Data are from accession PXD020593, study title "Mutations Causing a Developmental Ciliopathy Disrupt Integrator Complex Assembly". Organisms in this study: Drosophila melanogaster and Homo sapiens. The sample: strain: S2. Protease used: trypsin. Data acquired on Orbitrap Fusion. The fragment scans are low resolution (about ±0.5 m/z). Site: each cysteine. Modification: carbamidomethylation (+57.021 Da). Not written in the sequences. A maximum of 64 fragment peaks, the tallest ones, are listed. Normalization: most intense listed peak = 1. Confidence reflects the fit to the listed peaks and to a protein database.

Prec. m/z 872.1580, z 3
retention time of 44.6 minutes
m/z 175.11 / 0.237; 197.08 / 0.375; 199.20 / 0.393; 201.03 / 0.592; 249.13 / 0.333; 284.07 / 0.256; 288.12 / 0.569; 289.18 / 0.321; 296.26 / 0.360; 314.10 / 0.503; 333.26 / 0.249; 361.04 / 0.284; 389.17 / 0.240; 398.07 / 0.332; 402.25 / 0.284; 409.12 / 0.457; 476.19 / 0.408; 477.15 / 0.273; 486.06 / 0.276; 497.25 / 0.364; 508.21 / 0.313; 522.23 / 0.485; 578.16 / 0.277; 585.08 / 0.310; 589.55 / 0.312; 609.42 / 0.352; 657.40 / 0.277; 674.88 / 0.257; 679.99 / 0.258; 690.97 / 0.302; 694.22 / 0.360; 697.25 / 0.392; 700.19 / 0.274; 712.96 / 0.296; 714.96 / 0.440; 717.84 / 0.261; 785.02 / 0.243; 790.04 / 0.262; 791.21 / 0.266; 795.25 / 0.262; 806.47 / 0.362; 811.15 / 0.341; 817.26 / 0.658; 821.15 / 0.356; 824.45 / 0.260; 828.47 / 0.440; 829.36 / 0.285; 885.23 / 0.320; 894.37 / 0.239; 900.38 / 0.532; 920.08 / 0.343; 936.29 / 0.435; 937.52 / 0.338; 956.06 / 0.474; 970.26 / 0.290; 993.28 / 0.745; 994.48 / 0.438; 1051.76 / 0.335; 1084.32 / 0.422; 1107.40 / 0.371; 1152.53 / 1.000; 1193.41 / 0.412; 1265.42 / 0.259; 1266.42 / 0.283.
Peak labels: 201.03 [b2] | 288.12 [y5 2+] | 314.10 [b3] | 476.19 [y4] | 657.40 [y6-NH3] | 697.25 [b7-H2O] | 828.47 [b8] | 829.36 [b8 13C] | 894.37 [y16 2+] | 936.29 [y8] | 1152.53 [y10]
Peptide candidates:
1. AEIVSNTIPVVLLIDTFDVVTLDK, probability 90%
Error: +0.2 ppm
Share of listed intensity explained: 22%
Bonds covered: 7 of 23
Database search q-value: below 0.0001
Protein: Hpr1 (Hpr1, Q9VNI8)
Residues: 92-115
Organism: Drosophila melanogaster
Precursor neutral mass: 2613.452 Da
Residues whose order the peaks leave open: A1-E2, V4-I8, P9-I14, D15-T16, F17-V19, T21-K24